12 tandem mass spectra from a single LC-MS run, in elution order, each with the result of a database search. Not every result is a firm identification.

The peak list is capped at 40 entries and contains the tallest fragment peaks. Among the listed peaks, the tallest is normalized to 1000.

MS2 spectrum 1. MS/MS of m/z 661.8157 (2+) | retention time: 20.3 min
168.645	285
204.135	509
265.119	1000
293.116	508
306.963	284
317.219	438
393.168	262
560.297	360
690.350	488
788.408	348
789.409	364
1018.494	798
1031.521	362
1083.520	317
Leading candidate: YENQVENELGK (confidence 99%)
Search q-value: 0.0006
Neutral mass: 1321.617 Da
Residues the ladder does not order: Y1-E2, N3-Q4, V5-E6, N7-E8, G10-K11
Fragment matches:
204.135: y2
265.119: a2
293.116: b2
317.219: y3
560.297: y5
788.408: y7

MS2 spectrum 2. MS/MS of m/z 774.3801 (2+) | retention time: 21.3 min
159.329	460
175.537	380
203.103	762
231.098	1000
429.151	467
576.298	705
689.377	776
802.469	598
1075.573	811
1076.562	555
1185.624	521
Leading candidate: TENQSGELLTQAEK (confidence 90%)
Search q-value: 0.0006
Neutral mass: 1546.746 Da
Residues the ladder does not order: T1-E2, N3-Q4, S5-E7, T10-K14
Fragment matches:
203.103: a2
231.098: b2
576.298: y5
689.377: y6
802.469: y7
1075.573: y10
1185.624: y11-H2O

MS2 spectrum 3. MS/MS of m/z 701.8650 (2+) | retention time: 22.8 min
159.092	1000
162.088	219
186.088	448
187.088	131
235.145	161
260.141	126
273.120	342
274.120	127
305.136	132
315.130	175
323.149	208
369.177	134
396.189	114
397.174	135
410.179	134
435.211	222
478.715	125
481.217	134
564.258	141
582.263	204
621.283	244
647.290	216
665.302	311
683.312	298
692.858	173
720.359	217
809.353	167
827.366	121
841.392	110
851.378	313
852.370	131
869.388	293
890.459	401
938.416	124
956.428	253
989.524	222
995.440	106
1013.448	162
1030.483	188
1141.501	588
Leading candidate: AQDVVEDKDQKK (confidence 90%)
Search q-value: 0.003
Neutral mass: 1401.715 Da
Residues the ladder does not order: A1-D3, E6-K12
Fragment matches:
315.130: b3
396.189: b4-H2O
397.174: b4-NH3
692.858: prec-H2O++
890.459: y7
989.524: y8

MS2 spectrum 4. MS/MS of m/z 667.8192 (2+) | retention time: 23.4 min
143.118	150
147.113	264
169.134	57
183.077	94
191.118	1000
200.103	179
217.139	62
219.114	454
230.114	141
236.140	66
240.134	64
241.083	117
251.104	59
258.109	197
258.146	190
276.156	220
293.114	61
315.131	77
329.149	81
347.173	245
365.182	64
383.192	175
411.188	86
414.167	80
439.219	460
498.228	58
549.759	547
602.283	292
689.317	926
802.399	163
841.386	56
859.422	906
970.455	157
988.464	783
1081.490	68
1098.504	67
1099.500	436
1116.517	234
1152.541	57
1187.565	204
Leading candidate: FAQEGISYYEK (confidence 99%)
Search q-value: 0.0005
Neutral mass: 1333.624 Da
Residues the ladder does not order: none
Fragment matches:
147.113: y1
191.118: a2
200.103: internal AQ
219.114: b2
230.114: internal QE-CO
251.104: internal SY
258.109: internal QE
258.146: y2-H2O
276.156: y2
293.114: internal YE
315.131: internal QEG
329.149: internal AQE
347.173: b3
414.167: internal SYY
439.219: y3
549.759: y9-H2O++
602.283: y4
689.317: y5
802.399: y6
859.422: y7
970.455: y8-H2O
988.464: y8
1098.504: y9-H2O
1099.500: y9-NH3
1116.517: y9
1187.565: y10

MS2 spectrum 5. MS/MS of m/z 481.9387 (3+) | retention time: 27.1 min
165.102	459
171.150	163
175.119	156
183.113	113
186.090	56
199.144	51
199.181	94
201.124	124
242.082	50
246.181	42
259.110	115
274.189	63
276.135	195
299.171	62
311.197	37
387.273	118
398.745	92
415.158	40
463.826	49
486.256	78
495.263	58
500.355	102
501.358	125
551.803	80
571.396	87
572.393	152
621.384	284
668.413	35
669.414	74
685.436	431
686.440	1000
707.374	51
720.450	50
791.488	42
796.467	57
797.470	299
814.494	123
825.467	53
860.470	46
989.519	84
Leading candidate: EVIIEEVKEEVK (confidence 90%)
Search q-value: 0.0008
Neutral mass: 1442.794 Da
Residues the ladder does not order: E1-I3, E6-E10, V11-K12
Fragment matches:
201.124: a2
246.181: y2
486.256: y4-H2O
495.263: y8++
551.803: y9++
860.470: y7
989.519: y8
Probable second peptide in the scan: VVIDNNAVPHLVR, charge 3, m/z 482.61; its peaks: y1 175.119, b2 199.144, y2 274.189, y3 387.273, y5 621.384, y6 720.450, y7 791.488

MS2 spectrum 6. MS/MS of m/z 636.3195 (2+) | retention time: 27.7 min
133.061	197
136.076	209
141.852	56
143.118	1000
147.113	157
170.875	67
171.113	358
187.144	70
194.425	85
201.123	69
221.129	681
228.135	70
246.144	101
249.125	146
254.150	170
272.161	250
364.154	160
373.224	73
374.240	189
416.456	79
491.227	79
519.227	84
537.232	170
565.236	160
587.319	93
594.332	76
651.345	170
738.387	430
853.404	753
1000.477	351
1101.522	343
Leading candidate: GITFDSGGYNLK (confidence 99%)
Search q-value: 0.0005
Neutral mass: 1270.624 Da
Residues the ladder does not order: G1-I2, G8-Y9, N10-L11
Fragment matches:
136.076: Y immonium
143.118: a2
147.113: y1
171.113: b2
221.129: internal TF-CO
228.135: internal NL
249.125: internal TF
254.150: b3-H2O
272.161: b3
364.154: internal TFD
374.240: y3
594.332: y5
651.345: y6
738.387: y7
853.404: y8
1000.477: y9
1101.522: y10

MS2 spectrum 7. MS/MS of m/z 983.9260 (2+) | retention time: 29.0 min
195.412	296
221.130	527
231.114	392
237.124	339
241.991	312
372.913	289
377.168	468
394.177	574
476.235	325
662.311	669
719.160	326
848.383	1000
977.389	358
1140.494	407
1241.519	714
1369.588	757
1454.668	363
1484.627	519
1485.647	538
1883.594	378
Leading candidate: FTYADGATYEGEWVDDK (confidence 99%)
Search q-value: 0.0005
Neutral mass: 1965.837 Da
Residues the ladder does not order: F1-A4, G6-A7, Y9-E10, G11-E12, D15-K17
Fragment matches:
221.130: a2
231.114: b2-H2O
377.168: y3
394.177: b3-H2O
476.235: y4
662.311: y5
848.383: y7
1140.494: y9
1241.519: y10
1369.588: y12
1484.627: y13

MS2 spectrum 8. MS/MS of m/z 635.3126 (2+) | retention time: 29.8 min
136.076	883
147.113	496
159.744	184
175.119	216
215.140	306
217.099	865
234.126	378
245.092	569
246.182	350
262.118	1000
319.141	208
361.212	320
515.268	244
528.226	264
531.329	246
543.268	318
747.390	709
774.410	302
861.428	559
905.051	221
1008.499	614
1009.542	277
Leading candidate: FNFNGTDLDVK (confidence 99%)
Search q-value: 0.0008
Neutral mass: 1268.611 Da
Residues the ladder does not order: F1-N2, G5-L8
Fragment matches:
147.113: y1
234.126: a2
245.092: b2-NH3
246.182: y2
262.118: b2
319.141: internal FNG
361.212: y3
747.390: y7
861.428: y8
1008.499: y9

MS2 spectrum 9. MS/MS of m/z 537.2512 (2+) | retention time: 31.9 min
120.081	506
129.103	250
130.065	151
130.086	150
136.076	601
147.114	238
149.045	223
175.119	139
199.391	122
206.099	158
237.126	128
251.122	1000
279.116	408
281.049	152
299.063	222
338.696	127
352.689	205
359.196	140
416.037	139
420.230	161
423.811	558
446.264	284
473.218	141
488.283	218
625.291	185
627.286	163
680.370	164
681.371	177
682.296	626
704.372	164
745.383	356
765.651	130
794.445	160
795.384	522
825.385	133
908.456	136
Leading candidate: MFIFAEC(cam)R (confidence 90%)
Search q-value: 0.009
Neutral mass: 1072.488 Da
Residues the ladder does not order: M1-F2, F4-C7
Fragment matches:
120.081: F immonium
175.119: y1
251.122: a2
279.116: b2
682.296: y5
795.384: y6

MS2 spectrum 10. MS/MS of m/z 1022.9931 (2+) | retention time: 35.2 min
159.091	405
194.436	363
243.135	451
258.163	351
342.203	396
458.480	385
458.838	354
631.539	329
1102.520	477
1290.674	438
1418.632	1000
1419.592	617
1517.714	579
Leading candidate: ELVWVC(cam)ATYEQYNEIK (confidence 90%)
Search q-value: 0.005
Neutral mass: 2043.972 Da
Residues the ladder does not order: E1-L2, C6-K16
Fragment matches:
159.091: W immonium
243.135: b2
342.203: b3
1418.632: y11
1517.714: y12

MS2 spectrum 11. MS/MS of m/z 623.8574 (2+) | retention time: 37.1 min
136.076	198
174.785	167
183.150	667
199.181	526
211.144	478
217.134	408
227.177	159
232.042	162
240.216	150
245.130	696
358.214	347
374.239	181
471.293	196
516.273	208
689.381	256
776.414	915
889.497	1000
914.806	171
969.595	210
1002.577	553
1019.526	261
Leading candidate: FPIISISDLNK (confidence 99%)
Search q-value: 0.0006
Neutral mass: 1245.700 Da
Residues the ladder does not order: F1-P2, I6-D8, L9-K11
Fragment matches:
183.150: internal PI-CO
211.144: internal PI
217.134: a2
245.130: b2
358.214: b3
374.239: y3
471.293: b4
689.381: y6
776.414: y7
889.497: y8
1002.577: y9

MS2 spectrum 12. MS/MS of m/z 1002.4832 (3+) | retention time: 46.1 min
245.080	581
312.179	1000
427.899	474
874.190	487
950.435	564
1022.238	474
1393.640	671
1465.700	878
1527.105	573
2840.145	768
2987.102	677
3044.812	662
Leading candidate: DESNNLNSLNDILVADTINFTFGADHR (confidence 60%)
Neutral mass: 3004.428 Da
Fragment matches:
245.080: b2
312.179: y2
950.435: y8
1393.640: y12

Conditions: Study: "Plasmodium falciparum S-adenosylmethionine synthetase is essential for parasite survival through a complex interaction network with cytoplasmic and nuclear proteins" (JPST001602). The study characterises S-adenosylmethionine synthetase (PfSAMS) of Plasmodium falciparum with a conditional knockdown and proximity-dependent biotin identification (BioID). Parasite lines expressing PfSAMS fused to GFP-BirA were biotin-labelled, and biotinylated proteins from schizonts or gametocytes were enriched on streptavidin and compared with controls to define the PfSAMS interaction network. Recorded for this sample: organism: Plasmodium falciparum; strain: NF54; extract: streptavidin pull-down of biotinylated proteins; method: nanoLC-MS/MS Orbitrap Exploris 480 DDA positive mode. Protease used: trypsin. Fragmentation: HCD.